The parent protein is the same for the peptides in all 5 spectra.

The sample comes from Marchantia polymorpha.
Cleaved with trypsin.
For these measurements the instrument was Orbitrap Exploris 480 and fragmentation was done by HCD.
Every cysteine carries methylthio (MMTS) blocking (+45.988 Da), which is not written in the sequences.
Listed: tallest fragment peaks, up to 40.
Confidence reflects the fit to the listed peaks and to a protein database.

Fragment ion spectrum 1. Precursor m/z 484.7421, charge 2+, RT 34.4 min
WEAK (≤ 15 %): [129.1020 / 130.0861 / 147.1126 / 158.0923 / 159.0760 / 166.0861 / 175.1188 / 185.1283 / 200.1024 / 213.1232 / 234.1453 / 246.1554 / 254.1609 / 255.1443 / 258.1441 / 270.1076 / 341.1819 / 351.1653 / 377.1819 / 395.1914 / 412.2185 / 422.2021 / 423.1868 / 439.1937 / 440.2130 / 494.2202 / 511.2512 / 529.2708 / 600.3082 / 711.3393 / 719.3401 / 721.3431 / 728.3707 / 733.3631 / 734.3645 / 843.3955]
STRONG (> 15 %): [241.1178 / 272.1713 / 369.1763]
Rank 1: (+26.02)-VDQAAADPR
Est. probability: 85%
Annotation: 158.09 y1-NH3 | 175.12 y1 | 200.10 int. QA | 213.12 a2 | 241.12 b2 | 254.16 y2-H2O | 255.14 y2-NH3 | 272.17 y2 | 341.18 a3 | 351.17 b3-H2O | 369.18 b3 | 412.22 a4 | 422.20 y8++ | 423.19 b4-NH3 | 440.21 b4 | 494.22 b5-NH3 | 511.25 b5 | 529.27 y5 | 600.31 y6 | 711.34 y7-NH3 | 728.37 y7 | 843.40 y8

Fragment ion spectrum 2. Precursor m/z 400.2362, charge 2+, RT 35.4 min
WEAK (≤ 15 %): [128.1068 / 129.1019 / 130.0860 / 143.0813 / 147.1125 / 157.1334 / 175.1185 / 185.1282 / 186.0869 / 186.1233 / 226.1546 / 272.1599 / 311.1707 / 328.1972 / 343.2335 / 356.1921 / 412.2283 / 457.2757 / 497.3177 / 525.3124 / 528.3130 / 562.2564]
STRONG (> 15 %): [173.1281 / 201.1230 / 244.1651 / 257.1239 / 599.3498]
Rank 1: SLAANVPK
Est. probability: 99%
Annotation: 129.10 y1-H2O | 130.09 y1-NH3 | 143.08 int. AA | 147.11 y1 | 157.13 int. LA-CO | 173.13 a2 | 185.13 int. LA | 186.09 int. AN | 201.12 b2 | 226.15 y2-H2O | 244.17 y2 | 257.12 int. AAN | 272.16 b3 | 311.17 int. NVP | 343.23 y3 | 356.19 int. AANV | 457.28 y4 | 528.31 y5 | 599.35 y6

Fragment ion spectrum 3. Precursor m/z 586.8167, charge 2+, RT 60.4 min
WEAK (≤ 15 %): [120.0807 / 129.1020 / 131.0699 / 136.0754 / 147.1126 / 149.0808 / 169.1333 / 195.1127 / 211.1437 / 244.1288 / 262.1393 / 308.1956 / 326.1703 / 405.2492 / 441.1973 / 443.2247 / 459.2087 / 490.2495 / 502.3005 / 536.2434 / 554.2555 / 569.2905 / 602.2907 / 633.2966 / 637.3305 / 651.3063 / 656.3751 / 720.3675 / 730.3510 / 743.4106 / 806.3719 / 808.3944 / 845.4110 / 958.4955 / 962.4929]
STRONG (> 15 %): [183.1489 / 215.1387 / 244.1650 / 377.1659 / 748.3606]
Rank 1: LPPPPPGSSQPV
Est. probability: 99%
Annotation: 183.15 a2 | 195.11 int. PP | 211.14 b2 | 215.14 y2 | 308.20 b3 | 326.17 y3-NH3 | 405.25 b4 | 502.30 b5 | 554.26 int. PPGSSQ | 656.38 b7 | 743.41 b8 | 958.50 b10 | 962.49 y10

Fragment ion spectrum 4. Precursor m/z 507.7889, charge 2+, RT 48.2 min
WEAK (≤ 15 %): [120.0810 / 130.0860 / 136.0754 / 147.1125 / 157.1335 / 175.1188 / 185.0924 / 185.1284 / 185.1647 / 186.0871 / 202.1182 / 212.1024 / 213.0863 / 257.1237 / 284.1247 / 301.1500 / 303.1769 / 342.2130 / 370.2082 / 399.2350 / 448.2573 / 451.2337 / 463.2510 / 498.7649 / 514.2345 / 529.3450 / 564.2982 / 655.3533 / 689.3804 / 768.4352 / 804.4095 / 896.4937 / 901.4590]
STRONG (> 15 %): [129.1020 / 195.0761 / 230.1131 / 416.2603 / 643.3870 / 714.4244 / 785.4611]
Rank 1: TQAANILGAR
Est. probability: 99%
Annotation: 175.12 y1 | 186.09 int. AN | 202.12 a2 | 212.10 b2-H2O | 213.09 b2-NH3 | 230.11 b2 | 257.12 int. AAN | 284.12 b3-NH3 | 301.15 b3 | 303.18 y3 | 370.21 int. AANI | 399.24 y4-NH3 | 416.26 y4 | 529.35 y5 | 643.39 y6 | 714.42 y7 | 768.44 y8-NH3 | 785.46 y8 | 896.49 y9-NH3

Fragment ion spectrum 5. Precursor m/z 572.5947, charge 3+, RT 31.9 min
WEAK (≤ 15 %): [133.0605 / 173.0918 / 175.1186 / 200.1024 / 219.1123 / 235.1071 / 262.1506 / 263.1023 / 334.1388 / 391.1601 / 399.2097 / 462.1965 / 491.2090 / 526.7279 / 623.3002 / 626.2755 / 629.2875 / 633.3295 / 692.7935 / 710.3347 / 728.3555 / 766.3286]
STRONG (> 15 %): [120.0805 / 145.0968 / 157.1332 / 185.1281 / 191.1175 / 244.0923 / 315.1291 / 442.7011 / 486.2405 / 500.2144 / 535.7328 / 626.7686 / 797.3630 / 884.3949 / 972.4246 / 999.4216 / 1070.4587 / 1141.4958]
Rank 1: LAFDQAAN(+0.98)SSSHSHSR
Est. probability: 99%
Annotation: 120.08 Imm-F | 157.13 a2 | 175.12 y1 | 185.13 b2 | 191.12 int. AF-CO | 200.10 int. QA | 219.11 int. AF | 235.11 int. FD-CO | 244.09 int. DQ | 262.15 y2 | 263.10 int. FD | 315.13 int. DQA | 334.14 int. AFD | 391.16 int. FDQ | 399.21 y3 | 442.70 y8++ | 462.20 y13+++ | 486.24 y4 | 491.21 y9-H2O++ | 500.21 y9++ | 526.73 y10-H2O++ | 535.73 y10++ | 623.30 y5 | 626.28 y12-H2O++ | 626.77 y12-NH3++ | 629.29 b6-NH3 | 692.79 y13++ | 710.33 y6 | 766.33 y14++ | 797.36 y7 | 884.39 y8 | 999.42 y9 | 1070.46 y10 | 1141.50 y11

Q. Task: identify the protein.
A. dynamin GTPase (AXG93_1838s1110, A0A176WGT2).

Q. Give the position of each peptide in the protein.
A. TQAANILGAR (176-185), VDQAAADPR (207-215), SLAANVPK (783-790), LAFDQAANSSSHSHSR (885-900), LPPPPPGSSQPV (941-952).

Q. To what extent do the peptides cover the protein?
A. They cover 6% of the protein, 55 of its 955 residues.